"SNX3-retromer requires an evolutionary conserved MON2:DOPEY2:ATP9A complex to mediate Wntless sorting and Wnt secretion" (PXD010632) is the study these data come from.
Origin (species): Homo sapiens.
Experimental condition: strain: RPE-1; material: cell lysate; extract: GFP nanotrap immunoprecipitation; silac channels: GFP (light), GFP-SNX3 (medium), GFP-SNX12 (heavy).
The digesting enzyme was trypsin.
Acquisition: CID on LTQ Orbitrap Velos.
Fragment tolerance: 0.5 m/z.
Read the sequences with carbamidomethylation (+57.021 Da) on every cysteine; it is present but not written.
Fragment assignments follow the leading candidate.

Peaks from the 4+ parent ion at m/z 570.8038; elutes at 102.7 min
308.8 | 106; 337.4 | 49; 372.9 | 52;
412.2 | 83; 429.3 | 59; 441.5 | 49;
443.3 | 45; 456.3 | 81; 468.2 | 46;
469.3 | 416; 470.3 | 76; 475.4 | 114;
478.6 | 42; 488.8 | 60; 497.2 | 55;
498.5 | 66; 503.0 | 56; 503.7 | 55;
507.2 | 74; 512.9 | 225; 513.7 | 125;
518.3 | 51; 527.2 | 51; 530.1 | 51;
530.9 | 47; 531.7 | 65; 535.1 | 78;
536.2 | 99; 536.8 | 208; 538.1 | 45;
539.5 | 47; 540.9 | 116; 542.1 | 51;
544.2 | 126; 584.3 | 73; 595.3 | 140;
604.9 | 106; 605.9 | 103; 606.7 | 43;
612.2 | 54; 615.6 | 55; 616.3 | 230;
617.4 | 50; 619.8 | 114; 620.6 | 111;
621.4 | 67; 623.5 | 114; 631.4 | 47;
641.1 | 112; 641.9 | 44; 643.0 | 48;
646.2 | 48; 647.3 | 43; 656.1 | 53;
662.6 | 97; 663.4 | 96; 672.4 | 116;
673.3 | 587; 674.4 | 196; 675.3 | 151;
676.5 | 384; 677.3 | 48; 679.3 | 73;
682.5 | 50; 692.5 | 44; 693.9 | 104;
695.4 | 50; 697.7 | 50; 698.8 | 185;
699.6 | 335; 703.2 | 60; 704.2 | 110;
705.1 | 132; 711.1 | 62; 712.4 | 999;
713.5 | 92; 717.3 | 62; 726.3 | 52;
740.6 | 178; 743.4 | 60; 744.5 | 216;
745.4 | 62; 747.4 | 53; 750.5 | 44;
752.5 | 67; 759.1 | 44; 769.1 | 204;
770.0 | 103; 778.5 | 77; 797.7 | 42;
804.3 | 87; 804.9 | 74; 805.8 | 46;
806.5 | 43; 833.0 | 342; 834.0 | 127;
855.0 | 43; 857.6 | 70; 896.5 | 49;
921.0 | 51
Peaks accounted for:
- 412.2: y3 +NLR(+10.01)
- 469.3: y4 +G
- 616.3: y5 +F
- 308.8: y5++
- 673.3: y6 +G
- 744.5: y7 +A
- 857.6: y8 +L
- 712.4: b13++
- 769.1: b14++ +L
- 833.0: b16++ +AG
- 604.9: b17+++ +F
- 699.6: b20+++ +GNL
- 540.9: b10-H2O++
- 470.3: y4 M+1
- 617.4: y5 M+1
- 674.4: y6 M+1
- 745.4: y7 M+1
Proposed sequence: NAAYYSPHGHILVLAGFGNLR(+10.01), 99%
Mods: a heavy SILAC label on R21 | Elemental formula: C99[13C]6H156N26[15N]4O27 | Precursor error: +1.0 ppm | Bond coverage: 7 of 20 | Source protein: Eukaryotic translation initiation factor 2A (EIF2A, Q9BY44) | Protein positions: 318-338 | Observed mass: 2279.186 Da